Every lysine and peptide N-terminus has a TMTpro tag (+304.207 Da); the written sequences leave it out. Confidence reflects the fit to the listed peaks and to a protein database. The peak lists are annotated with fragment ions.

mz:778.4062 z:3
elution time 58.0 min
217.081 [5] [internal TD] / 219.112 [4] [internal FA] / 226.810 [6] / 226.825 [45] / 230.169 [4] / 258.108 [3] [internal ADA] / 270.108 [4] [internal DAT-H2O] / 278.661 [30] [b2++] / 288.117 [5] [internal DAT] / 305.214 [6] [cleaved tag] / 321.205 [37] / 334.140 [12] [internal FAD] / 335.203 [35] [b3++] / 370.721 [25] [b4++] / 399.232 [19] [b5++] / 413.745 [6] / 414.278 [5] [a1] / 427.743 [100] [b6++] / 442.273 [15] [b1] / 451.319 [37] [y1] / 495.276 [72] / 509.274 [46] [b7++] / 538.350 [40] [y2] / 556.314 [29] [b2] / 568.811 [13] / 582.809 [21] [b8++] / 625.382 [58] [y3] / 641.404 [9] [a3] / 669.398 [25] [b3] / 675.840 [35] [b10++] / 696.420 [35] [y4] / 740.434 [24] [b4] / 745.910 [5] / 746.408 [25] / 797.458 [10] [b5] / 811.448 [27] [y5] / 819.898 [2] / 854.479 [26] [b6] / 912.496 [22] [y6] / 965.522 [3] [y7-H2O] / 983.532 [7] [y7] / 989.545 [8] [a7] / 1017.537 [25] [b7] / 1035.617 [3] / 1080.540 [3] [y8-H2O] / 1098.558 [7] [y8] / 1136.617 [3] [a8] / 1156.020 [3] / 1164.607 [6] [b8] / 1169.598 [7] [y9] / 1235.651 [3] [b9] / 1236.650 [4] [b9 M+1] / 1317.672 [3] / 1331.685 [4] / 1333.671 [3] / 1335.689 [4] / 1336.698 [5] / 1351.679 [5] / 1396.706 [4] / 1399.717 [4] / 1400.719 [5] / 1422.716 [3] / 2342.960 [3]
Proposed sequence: HNIAGGYFADATDASSK (very high, 99%)
Theoretical neutral mass: 2332.1945 Da; Precursor mass error: +1.0 ppm; Matched intensity: 75%; Organism: Bdellovibrio bacteriovorus; Measured neutral mass: 2332.197 Da; Residues the ladder does not order: none

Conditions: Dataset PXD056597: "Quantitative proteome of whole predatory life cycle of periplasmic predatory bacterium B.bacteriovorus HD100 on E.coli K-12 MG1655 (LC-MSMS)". The biological material was derived from Bdellovibrio bacteriovorus HD100. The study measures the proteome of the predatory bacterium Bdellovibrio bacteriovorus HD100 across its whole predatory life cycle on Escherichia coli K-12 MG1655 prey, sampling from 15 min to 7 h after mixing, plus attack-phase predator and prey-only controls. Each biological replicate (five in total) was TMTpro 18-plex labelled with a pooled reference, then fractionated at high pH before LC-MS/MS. The sample: strain: HD100 and K-12 MG1655; material: cell pellet; genotype: wild type; medium: Ca/HEPES buffer. Enzymatic digestion was performed using trypsin. MS used: Orbitrap Fusion Lumos.